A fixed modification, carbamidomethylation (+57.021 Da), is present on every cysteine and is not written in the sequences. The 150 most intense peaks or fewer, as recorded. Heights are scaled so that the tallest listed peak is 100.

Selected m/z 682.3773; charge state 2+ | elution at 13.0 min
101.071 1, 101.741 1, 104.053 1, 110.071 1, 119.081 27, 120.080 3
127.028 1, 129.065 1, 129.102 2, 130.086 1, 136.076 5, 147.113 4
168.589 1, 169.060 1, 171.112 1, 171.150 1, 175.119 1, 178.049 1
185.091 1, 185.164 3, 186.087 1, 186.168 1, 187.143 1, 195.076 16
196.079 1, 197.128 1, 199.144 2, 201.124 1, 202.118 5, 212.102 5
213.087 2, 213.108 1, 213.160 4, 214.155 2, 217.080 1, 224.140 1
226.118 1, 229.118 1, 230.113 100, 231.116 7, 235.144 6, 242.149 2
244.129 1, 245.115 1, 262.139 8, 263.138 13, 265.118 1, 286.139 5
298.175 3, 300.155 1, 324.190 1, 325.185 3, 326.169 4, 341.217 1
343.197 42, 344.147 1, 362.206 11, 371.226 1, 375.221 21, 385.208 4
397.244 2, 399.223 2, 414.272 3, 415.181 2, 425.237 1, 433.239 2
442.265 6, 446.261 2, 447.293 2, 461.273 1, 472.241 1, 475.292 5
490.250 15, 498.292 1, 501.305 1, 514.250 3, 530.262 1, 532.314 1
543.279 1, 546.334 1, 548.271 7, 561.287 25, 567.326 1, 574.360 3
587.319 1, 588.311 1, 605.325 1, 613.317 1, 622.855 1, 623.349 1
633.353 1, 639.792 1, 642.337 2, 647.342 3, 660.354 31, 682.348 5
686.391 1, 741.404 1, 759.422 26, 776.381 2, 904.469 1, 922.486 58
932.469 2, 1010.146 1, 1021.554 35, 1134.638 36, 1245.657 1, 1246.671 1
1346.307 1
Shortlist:
#1 TQLVYVVADLDK (prob. 99%)
PTMs: none; Mass error: +0.4 ppm; Explained intensity: 82%; Cleavages seen: 10 of 11; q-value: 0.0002; Residues whose order the peaks leave open: T1-Q2
Fragment annotation: immonium Q (101.071) | y1-H2O (129.102) | y1-NH3 (130.086) | immonium Y (136.076) | y1 (147.113) | int. VA (171.112) | int. VV-CO (171.150) | int. LV-CO (185.164) | int. LV-CO isotope (186.168) | int. VV (199.144) | int. DL-CO (201.124) | a2 (202.118) | b2-H2O (212.102) | b2-NH3 (213.087) | b2-H2O isotope (213.108) | int. LV (213.160) | int. QL-CO (214.155) | int. DL (229.118) | b2 (230.113) | b2 isotope (231.116) | int. VY-CO (235.144) | int. QL (242.149) | y2-H2O (244.129) | y2-NH3 (245.115) | y2 (262.139) | int. VY (263.138) | int. VAD (286.139) | int. ADL (300.155) | b3-H2O (325.185) | b3-NH3 (326.169) | int. QLV (341.217) | b3 (343.197) | int. DLD (344.147) | int. VYV (362.206) | y3 (375.221) | int. VVAD (385.208) | int. VADL (399.223) | a4 (414.272) | int. ADLD (415.181) | b4-NH3 (425.237) | b4 (442.265) | int. VYVV (461.273) | y4-H2O (472.241) | int. LVYV (475.292) | y4 (490.250) | y5-H2O (543.279) | y5 (561.287) | b5-H2O (587.319) | b5 (605.325) | y6 (660.354) | b6-H2O (686.391) | y7 (759.422) | y8-H2O (904.469) | y8 (922.486) | y9 (1021.554) | y10 (1134.638)

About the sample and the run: Proteins were cut into peptides with trypsin. Run on Orbitrap Fusion Lumos.